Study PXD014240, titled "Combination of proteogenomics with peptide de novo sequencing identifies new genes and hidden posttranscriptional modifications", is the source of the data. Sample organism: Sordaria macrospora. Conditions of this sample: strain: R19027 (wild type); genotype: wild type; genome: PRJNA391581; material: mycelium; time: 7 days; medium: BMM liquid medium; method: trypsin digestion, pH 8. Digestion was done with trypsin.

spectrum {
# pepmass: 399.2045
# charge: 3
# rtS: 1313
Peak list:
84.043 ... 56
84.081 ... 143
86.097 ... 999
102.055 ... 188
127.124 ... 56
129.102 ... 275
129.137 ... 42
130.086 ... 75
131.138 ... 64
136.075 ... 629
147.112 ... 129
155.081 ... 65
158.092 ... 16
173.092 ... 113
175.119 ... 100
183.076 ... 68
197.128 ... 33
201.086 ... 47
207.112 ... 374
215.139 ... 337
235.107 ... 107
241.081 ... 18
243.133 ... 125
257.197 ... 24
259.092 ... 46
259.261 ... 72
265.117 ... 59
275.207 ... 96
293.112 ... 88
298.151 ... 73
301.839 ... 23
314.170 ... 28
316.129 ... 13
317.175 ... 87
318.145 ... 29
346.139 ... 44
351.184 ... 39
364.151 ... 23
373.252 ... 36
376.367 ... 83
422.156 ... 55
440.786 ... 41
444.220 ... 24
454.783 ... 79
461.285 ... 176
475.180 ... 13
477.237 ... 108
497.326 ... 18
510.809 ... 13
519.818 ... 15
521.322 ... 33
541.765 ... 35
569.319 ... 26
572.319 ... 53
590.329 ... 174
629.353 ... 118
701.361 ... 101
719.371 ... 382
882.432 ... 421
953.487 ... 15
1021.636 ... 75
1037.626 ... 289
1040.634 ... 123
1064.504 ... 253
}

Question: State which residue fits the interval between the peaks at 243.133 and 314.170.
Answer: For a gap of 71.037, the match is alanine (A), with residue mass 71.037.

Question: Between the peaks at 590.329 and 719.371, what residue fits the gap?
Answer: Between the peaks lies a gap of 129.042, matching glutamate (E), for which the residue mass is 129.043.

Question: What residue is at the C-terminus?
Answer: Lysine (K).

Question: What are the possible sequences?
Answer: LEAYEEWKK (99%)

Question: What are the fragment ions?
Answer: 147.112: y1 | 275.207: y2 | 461.285: y3 | 590.329: y4 | 719.371: y5 | 882.432: y6 | 541.765: y8 2+ | 243.133: b2 | 314.170: b3 | 477.237: b4 | 129.102: y1-H2O | 130.086: y1-NH3 | 257.197: y2-H2O | 572.319: y4-H2O | 701.361: y5-H2O | 351.184: y5-H2O 2+ | 1064.504: y8-H2O | 215.139: a2 | 173.092: internal EA-CO | 183.076: internal EA-H2O | 201.086: internal EA | 207.112: internal AY-CO | 235.107: internal AY | 241.081: internal EE-H2O | 259.092: internal EE | 265.117: internal YE-CO | 293.112: internal YE | 316.129: internal EW | 346.139: internal EAY-H2O | 364.151: internal EAY | 422.156: internal YEE | 444.220: internal EWK | 84.043: immonium E-H2O | 84.081: immonium K-NH3 | 86.097: immonium L/I | 102.055: immonium E | 136.075: immonium Y

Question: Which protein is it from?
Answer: DEAD/DEAH box helicase (SMACR_01134, A0A8S8ZM46), residues 1147 to 1155.

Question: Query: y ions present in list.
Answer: y1, y2, y3, y4, y5, y6 and y8.

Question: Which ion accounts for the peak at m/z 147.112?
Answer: m/z 147.112 is identified as y1, representing the last residue (K), charge 1+.

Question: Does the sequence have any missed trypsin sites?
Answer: 1, namely after K8.